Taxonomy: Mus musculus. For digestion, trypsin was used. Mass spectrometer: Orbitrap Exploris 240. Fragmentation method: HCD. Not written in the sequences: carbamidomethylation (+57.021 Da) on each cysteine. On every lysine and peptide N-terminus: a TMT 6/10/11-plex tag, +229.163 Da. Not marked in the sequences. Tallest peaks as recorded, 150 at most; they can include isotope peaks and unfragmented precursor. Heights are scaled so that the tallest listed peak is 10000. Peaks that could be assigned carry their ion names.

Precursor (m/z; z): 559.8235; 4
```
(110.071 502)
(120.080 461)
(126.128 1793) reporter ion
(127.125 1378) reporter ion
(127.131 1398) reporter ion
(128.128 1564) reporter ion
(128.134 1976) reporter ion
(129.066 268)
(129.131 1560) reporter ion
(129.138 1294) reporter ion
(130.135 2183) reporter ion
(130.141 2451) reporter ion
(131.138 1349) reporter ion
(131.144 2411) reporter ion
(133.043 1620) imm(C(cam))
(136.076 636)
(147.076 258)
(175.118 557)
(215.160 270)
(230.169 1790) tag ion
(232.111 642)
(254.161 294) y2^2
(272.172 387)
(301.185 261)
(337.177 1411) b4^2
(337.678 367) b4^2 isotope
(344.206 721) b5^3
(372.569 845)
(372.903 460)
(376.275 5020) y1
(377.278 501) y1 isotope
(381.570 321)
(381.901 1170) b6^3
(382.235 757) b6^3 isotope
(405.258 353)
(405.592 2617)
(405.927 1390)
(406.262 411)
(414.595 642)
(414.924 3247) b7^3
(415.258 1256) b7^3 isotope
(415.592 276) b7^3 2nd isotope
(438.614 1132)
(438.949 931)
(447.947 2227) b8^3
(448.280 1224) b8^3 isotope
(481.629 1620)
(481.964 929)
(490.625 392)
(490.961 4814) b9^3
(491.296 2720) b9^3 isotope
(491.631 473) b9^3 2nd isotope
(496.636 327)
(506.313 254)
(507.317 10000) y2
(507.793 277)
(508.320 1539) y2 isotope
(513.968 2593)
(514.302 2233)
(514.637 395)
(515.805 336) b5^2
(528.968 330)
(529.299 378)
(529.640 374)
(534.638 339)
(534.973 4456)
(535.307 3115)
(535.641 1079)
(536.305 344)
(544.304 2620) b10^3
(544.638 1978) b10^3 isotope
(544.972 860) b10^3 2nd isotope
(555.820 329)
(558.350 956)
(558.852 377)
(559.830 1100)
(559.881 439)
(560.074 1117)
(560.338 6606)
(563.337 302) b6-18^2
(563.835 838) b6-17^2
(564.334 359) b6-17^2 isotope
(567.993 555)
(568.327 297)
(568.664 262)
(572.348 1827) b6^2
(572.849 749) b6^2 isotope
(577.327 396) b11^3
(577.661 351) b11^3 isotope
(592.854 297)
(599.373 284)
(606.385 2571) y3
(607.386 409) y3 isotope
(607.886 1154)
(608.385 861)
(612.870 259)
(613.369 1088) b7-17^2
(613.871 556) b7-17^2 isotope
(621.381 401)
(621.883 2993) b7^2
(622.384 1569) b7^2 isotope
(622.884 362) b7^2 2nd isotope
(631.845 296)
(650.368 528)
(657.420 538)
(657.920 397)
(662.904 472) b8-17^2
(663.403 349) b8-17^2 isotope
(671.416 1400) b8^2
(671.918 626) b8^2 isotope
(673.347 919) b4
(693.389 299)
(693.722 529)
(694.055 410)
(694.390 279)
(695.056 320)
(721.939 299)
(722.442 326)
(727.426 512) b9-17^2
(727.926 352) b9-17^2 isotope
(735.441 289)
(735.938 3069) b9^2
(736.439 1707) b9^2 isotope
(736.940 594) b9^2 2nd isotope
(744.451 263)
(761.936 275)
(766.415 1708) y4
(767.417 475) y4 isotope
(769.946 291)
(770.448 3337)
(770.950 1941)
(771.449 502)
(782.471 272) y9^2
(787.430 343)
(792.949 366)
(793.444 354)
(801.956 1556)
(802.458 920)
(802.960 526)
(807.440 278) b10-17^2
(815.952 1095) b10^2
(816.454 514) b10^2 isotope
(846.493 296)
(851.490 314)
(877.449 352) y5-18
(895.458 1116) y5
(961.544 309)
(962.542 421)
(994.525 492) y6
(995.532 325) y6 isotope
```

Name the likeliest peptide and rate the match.
RDGDKLVVECVMK
Confidence: almost certain

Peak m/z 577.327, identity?
The peak at m/z 577.327 belongs to b11^3, i.e. the first 11 residues (RDGDKLVVECV), charge 3+.